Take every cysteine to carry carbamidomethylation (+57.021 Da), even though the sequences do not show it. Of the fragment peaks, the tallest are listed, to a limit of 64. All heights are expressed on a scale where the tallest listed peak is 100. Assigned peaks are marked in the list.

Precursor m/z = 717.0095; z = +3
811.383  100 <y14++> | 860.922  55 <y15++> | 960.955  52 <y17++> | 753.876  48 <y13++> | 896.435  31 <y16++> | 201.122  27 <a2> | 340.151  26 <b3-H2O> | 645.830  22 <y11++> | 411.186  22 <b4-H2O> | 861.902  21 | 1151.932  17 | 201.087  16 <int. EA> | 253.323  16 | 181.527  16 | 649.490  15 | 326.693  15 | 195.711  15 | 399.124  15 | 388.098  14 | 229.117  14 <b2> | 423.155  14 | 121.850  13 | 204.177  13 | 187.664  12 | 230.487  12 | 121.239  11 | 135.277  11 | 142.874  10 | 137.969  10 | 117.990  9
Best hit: EVEAVDSEYQLARPSDANR
Estimated probability: 0.90
Modified residues: none
Matched intensity: 62%
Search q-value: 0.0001
Source protein: Nardilysin (NRDC, O43847)
Residues: 307-325
Organism: Homo sapiens

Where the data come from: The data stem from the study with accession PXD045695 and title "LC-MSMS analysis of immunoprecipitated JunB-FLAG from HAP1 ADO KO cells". The specimen is from Homo sapiens. Recorded for this sample: strain: HAP1; material: cells; genotype: ADO knockout, transfected with JUNB-FLAG plasmid; health: chronic myelogenous leukemia derived cell line; treatment: non-targeting control siRNA; dose: 25 nM siRNA; medium: IMDM; extract: JUNB-FLAG immunoprecipitation (Flag-Trap), Arg-C digest. Instrument: Orbitrap Eclipse, HCD.